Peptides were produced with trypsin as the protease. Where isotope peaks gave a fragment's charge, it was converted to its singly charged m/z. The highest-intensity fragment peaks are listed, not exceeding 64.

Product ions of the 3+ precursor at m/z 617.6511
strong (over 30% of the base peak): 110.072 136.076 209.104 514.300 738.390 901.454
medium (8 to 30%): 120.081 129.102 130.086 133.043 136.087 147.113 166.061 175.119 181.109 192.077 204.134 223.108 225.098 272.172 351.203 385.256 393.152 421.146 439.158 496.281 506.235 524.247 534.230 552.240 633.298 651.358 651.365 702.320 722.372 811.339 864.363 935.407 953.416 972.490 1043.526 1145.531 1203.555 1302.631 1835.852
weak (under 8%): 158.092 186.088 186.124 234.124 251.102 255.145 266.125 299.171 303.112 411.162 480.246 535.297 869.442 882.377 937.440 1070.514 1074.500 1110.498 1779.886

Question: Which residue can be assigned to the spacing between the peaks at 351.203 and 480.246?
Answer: Gap: 129.043 | Match: glutamate (E) | Residue mass: 129.043

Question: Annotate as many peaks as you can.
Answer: 147.113 y1 +K, 204.134 y2 +G, 351.203 y3 +F, 480.246 y4 +E, 209.104 b2 +AH, 266.125 b3 +G, 535.297 b6 +IGV, 1145.531 b11, 129.102 y1-18, 130.086 y1-17, 186.124 y2-18, 869.442 b9-18, 181.109 a2, 110.072 Imm-H, 120.081 Imm-F

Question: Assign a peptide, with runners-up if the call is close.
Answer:
1. AHGIGVHSQEEILEFGK: confident

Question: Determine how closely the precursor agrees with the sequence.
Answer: The calculated m/z equals 617.6514; accordingly, the error equals -0.4 ppm.

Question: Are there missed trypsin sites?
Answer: No.